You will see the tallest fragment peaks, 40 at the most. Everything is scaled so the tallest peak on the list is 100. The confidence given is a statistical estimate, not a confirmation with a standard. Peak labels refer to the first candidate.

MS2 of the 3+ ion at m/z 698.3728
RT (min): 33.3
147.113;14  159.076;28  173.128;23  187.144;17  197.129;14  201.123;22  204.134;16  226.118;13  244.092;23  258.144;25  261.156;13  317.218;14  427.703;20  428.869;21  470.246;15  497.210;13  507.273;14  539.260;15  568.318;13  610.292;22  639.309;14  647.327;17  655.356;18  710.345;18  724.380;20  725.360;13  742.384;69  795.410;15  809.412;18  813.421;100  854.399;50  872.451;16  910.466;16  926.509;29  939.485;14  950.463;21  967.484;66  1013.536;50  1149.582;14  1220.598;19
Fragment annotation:
  147.113 y1+ +K
  204.134 y2+ +G
  317.218 y3+ +L
  568.318 y5+ +NH
  655.356 y6+ +S
  742.384 y7+ +S
  813.421 y8+ +A
  926.509 y9+ +L
  1013.536 y10+ +S
  507.273 y10++
  159.076 b2+ +SA
  258.144 b3+ +V
  725.360 b7+
  854.399 b8+ +E
  427.703 b8++
  967.484 b9+ +L
  724.380 y7-H2O+
  795.410 y8-H2O+
  950.463 b9-NH3+
  1149.582 b11-H2O+
  939.485 a9+
  173.128 int LS-CO
  201.123 int LS
Likeliest peptide: SAVADKH[+15.9949]ELLSLASSNHLGK - 65%
Precursor neutral mass: 2092.097 Da

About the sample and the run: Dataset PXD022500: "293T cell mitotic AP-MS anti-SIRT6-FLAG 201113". The sample was taken from Homo sapiens. Conditions of this sample: strain: HEK293T; material: cells; treatment: paclitaxel (mitotic arrest); time: mitosis; medium: DMEM with 10% fetal bovine serum; extract: anti-FLAG immunoprecipitation, in-gel digest. Proteolysis: trypsin. Fragmentation was carried out by HCD, with Q Exactive HF as the instrument.